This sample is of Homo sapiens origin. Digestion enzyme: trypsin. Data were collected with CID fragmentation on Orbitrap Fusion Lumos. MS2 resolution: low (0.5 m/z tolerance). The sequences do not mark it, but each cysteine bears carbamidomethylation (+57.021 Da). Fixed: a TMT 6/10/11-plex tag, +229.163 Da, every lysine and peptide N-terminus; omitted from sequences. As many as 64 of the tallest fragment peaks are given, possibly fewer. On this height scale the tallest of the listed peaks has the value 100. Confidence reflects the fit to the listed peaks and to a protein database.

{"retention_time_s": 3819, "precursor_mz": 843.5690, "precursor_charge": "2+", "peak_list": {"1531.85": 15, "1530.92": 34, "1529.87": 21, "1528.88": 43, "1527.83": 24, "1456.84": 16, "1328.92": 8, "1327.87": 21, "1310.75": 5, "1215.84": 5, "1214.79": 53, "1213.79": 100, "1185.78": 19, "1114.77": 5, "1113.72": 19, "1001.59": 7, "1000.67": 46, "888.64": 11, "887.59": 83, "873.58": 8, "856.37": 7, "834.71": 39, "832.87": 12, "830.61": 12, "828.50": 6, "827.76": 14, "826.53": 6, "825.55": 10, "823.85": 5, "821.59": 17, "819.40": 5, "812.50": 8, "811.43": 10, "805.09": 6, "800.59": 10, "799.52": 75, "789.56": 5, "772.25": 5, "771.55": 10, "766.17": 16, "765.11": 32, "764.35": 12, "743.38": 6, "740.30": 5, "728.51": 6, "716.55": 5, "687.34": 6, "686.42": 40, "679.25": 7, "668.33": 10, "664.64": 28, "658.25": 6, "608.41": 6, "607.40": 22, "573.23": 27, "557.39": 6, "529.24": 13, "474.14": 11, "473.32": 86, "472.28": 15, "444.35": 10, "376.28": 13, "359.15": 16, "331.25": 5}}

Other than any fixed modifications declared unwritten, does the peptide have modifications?
None to report.

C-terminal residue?
Lysine, i.e. K.

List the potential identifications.
ELTLLGKPK
Estimated confidence: 0.99

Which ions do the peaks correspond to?
b7 = 1213.79, y2 = 473.32, y4 = 887.59, b5 = 799.52, y7 = 1214.79, y5 = 1000.67, b4 = 686.42, p-18^2 = 834.71, y8^2 = 664.64, b3 = 573.23, b7^2 = 607.40, y8 = 1327.87, y6 = 1113.72, a7 = 1185.78, b1 = 359.15, b2 = 472.28, y1 = 376.28, y3 = 830.61, y4 iso1 = 888.64, y2 iso1 = 474.14, a2 or y4^2 = 444.35, b4-18 = 668.33, b5 iso1 = 800.59, y8 iso1 = 1328.92, b6 = 856.37, y5 iso1 = 1001.59, b4 iso1 = 687.34, y6^2 = 557.39, a6 = 828.50, y6 iso1 = 1114.77, y7 iso1 = 1215.84, b8 = 1310.75, a1 = 331.25